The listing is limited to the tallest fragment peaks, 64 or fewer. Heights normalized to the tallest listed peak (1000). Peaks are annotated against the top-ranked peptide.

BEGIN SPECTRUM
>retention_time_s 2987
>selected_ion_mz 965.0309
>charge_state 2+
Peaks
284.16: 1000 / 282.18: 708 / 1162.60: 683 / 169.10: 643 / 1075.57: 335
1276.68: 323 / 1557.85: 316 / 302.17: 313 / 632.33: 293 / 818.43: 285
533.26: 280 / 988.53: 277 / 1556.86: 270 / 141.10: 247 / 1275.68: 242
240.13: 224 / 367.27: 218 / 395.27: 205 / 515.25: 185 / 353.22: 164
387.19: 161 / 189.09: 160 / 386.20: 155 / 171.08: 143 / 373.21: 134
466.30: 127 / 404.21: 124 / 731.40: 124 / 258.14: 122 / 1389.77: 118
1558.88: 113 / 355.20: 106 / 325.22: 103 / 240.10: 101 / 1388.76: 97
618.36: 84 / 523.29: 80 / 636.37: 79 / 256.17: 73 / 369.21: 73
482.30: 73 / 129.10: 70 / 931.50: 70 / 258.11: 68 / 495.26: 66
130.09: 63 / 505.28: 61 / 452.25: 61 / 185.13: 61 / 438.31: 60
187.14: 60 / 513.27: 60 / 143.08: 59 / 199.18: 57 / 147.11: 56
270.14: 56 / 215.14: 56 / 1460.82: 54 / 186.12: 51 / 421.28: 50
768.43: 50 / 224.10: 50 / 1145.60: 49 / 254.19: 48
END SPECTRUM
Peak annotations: 129.10 y1-H2O; 130.09 y1-NH3; 141.10 internal AP-CO; 147.11 y1; 169.10 internal AP; 171.08 b2-H2O; 185.13 internal IA; 187.14 internal TI-CO; 189.09 b2; 215.14 internal TI; 240.10 internal EQ-H2O; 240.13 internal APA; 258.11 internal EQ; 258.14 y2-H2O; 282.18 internal IAP; 284.16 b3-H2O; 302.17 b3; 353.22 internal IAPA; 355.20 b4-H2O; 373.21 b4; 386.20 y3-H2O; 387.19 y3-NH3; 395.27 internal PALI; 404.21 y3; 452.25 b5-H2O; 482.30 internal PALIS; 515.25 y4-H2O; 523.29 b6-H2O; 533.26 y4; 632.33 y5; 636.37 b7-H2O; 731.40 y6; 818.43 y7; 931.50 y8; 988.53 y9; 1075.57 y10; 1162.60 y11; 1275.68 y12; 1276.68 y12 13C; 1388.76 y13; 1389.77 y13 13C; 1556.86 y15; 1557.85 y15 13C
Match: STIAPALISSGLSVVEQEK, probability 0.99
PTMs: none
Matched intensity: 86%
Bonds covered: 15 of 18
Protein: Gamma-enolase (ENO2, P09104)
Neutral mass: 1928.047 Da
Order taken from the database: S1-T2, P5-A6, Q17-E18

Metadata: Species sampled: Homo sapiens. Fragmentation method: HCD.